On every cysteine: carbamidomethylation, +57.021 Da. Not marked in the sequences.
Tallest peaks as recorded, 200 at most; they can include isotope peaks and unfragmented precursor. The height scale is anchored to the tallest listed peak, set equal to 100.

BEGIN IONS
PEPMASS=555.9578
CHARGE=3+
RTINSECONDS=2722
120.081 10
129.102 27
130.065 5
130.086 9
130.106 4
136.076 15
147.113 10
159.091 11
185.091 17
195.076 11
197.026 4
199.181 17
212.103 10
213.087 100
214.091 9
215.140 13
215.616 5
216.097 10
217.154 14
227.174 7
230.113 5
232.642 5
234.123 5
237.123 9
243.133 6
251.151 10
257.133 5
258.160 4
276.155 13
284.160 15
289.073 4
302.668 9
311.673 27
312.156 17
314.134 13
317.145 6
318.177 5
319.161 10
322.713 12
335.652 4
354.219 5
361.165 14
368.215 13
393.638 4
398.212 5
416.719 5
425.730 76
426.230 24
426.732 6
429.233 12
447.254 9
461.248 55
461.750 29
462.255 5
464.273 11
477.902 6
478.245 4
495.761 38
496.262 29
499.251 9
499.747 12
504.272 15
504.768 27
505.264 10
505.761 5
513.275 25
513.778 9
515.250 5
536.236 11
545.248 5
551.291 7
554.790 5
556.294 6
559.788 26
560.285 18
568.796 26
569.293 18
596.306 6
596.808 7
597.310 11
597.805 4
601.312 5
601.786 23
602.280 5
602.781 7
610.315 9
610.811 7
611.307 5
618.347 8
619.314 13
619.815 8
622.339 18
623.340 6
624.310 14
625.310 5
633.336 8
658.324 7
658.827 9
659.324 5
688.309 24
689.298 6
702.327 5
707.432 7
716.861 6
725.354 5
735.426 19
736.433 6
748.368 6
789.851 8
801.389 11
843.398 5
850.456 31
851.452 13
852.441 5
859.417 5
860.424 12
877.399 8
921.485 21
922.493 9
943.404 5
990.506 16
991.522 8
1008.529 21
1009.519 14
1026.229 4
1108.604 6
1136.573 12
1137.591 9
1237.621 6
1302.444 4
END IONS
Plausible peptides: {"RGIHSAIDASQTPDVV": "99%"}
PTMs: none; Calculated monoisotopic mass: 1664.8482 Da; Measured neutral mass: 1664.852 Da; Peptide ends: one end was not made by the enzyme; Stretches of unproven order: R1-H4, P13-D14
Annotated peaks: [(217.154, "y2"), (429.233, "y4"), (464.273, "b4"), (232.642, "b4(2+)"), (276.155, "b5(2+)"), (622.339, "b6"), (311.673, "b6(2+)"), (735.426, "b7"), (368.215, "b7(2+)"), (850.456, "b8"), (425.730, "b8(2+)"), (921.485, "b9"), (461.248, "b9(2+)"), (1008.529, "b10"), (504.768, "b10(2+)"), (1136.573, "b11"), (568.796, "b11(2+)"), (1237.621, "b12"), (619.314, "b12(2+)"), (725.354, "b14(2+)"), (447.254, "b4-NH3"), (302.668, "b6-H2O(2+)"), (416.719, "b8-H2O(2+)"), (990.506, "b10-H2O"), (495.761, "b10-H2O(2+)"), (559.788, "b11-H2O(2+)"), (610.315, "b12-H2O(2+)"), (658.827, "b13-H2O(2+)"), (707.432, "a7"), (185.091, "int. PD-CO"), (212.103, "int. QT-H2O"), (213.087, "int. PD"), (216.097, "int. SQ"), (230.113, "int. QT"), (251.151, "int. IH"), (312.156, "int. PDV"), (314.134, "int. TPD"), (317.145, "int. SQT"), (214.091, "int. PD 13C"), (426.230, "b8(2+) 13C"), (426.732, "b8(2+) 13C2"), (461.750, "b9(2+) 13C"), (462.255, "b9(2+) 13C2"), (496.262, "b10-H2O(2+) 13C"), (560.285, "b11-H2O(2+) 13C"), (569.293, "b11(2+) 13C"), (610.811, "b12-H2O(2+) 13C"), (611.307, "b12-H2O(2+) 13C2"), (619.815, "b12(2+) 13C"), (623.340, "b6 13C"), (659.324, "b13-H2O(2+) 13C"), (736.433, "b7 13C"), (851.452, "b8 13C"), (922.493, "b9 13C")]

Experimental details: The sample was sourced from Homo sapiens. Experimental condition: material: L-PRF conditioned medium; extract: conditioned medium, 3 kDa ultrafiltration. The proteins had been digested by trypsin. The spectra come from LTQ Orbitrap Elite, and fragmentation was by HCD.